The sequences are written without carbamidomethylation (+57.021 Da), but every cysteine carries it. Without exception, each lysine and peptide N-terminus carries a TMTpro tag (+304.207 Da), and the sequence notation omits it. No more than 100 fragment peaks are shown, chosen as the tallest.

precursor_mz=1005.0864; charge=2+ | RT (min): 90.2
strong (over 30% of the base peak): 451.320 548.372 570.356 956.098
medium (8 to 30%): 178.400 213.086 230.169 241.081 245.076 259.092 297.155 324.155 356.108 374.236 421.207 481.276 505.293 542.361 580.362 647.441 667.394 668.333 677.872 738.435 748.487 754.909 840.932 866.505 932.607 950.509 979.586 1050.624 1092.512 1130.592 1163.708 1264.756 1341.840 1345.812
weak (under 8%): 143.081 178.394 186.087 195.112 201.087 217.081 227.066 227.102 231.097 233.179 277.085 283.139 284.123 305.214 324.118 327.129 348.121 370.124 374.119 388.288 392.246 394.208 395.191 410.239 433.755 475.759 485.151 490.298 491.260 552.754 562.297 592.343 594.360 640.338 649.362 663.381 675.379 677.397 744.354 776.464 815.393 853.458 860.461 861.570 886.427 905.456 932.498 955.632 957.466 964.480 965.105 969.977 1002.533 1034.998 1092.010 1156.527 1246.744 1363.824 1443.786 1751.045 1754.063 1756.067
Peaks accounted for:
- 451.32: y1
- 548.37: y2
- 647.44: y3
- 748.49: y4
- 861.57: y5
- 932.61: y6
- 1341.84: y10
- 668.33: b3
- 964.48: b6
- 570.36: b3-H3PO4
- 866.51: b6-H3PO4
- 979.59: b7-H3PO4
- 1050.62: b8-H3PO4
- 1130.59: b8-H2O
- 1163.71: b9-H3PO4
- 1264.76: b10-H3PO4
- 1363.82: b11-H3PO4
- 1443.79: b11-H2O
- 640.34: a3
- 956.10: precursor-H3PO4^2
- 297.16: internal PAQ
- 410.24: internal PAQI
- 481.28: internal PAQIA
- 594.36: internal PAQIAI
- 305.21: intact tag
Candidate: S[Phospho]PVPAQIAITVPK, 0.99
Calculated mass: 2008.1619 Da
Mass error: -1.8 ppm
Matched intensity: 44%
Backbone bonds with an ion: 8 of 12
Source protein: Eukaryotic translation initiation factor 4 gamma 3 (EIF4G3, O43432)
Protein's organism: Homo sapiens
Precursor neutral mass: 2008.158 Da
Order not fixed by the main ion series: S1-V3, P4-Q6

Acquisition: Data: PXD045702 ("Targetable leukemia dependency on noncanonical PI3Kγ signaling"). Sample origin: Homo sapiens. Recorded for this sample: extract: phosphopeptide enrichment (Fe-NTA). Digestion: trypsin. Peptides were fragmented with HCD and the spectra were recorded on Orbitrap Fusion Lumos.